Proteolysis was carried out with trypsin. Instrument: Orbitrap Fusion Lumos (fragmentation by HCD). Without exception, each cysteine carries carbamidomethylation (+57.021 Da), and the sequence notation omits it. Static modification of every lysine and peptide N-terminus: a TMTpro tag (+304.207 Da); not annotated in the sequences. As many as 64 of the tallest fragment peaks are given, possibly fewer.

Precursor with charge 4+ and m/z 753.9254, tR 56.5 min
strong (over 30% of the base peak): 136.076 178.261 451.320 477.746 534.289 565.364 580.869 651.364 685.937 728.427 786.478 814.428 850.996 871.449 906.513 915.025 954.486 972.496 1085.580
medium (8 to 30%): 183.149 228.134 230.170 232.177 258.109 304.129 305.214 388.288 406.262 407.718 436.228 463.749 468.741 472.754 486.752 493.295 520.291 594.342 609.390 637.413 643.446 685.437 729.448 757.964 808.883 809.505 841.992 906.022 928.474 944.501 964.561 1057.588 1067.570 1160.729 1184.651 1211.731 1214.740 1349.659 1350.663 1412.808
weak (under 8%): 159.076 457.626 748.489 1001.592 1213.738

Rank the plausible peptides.
TSTGYGTLVQEGGSPIKYNK 99%

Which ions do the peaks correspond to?
imm. Y = 136.076, int TG = 159.076, int VQ = 228.134, int QE = 258.109, intact tag = 305.214, b1 = 406.262, y1 = 451.320, y6 3+ = 457.626, b2 = 493.295, y2 = 565.364, y4 2+ = 580.869, b3 = 594.342, y5 2+ = 637.413, int PIK = 643.446, b4 = 651.364, y6 2+ = 685.937, y3 = 728.427, y7 2+ = 729.448, y8 2+ = 757.964, y9 2+ = 786.478, b5 = 814.428, y10-H2O 2+ = 841.992, y10 2+ = 850.996, b6 = 871.449, y11-H2O 2+ = 906.022, y11-NH3 2+ = 906.513, y11 2+ = 915.025, a7 = 944.501, b7-H2O = 954.486, y12 2+ = 964.561, b7 = 972.496, a8 = 1057.588, b8-H2O = 1067.570, b8 = 1085.580, y4 = 1160.729, b9 = 1184.651

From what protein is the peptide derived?
Succinyl-CoA:3-ketoacid coenzyme A transferase 1, mitochondrial (Oxct1, Q9D0K2), residues 157 to 176.